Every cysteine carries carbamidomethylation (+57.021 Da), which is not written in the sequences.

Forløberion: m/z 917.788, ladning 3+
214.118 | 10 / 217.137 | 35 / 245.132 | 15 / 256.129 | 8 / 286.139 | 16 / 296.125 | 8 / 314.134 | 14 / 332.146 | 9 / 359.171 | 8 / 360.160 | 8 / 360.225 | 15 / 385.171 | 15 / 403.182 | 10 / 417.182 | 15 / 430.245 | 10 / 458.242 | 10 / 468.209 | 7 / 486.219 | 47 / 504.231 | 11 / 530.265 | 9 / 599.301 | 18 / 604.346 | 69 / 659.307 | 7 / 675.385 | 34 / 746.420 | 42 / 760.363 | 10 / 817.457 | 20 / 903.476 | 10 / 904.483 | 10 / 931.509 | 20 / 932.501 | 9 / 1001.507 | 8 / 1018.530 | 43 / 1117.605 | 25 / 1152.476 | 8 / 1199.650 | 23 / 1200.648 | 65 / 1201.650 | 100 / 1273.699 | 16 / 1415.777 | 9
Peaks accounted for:
ion	m/z
y6	604.35
y11	1018.53
y8	746.42
a2	217.14
y7	675.39
y12	1117.61
y13-NH3	1199.65
y9	817.46
y10	931.51
y14	1273.70
int. IDG	286.14
b4	417.18
b2	245.13
y4	360.23
int. NV	214.12
int. PFGGV	458.24
b7	760.36
b5	530.27
b11	1152.48
b3	360.16
y11-NH3	1001.51
int. PFGG	359.17
b6	659.31
Potential peptides:
1. MIDGLETGMM(ox)GLNVGVVSNAAAPFGGVK, possible, 50%
2. MIDGLETGM(ox)MGLNVGVVSNAAAPFGGVK, possible, 45%
Positional isomers that this scan does not fully resolve.
From protein: NAD-dependent succinate-semialdehyde dehydrogenase (NMQ05_14295, A0ACD4B3R4)

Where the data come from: This sample is of Microbacterium sp. origin. Recorded for this sample: strain: HG3. Enzyme: trypsin. Measurements were performed with Q Exactive HF as the instrument.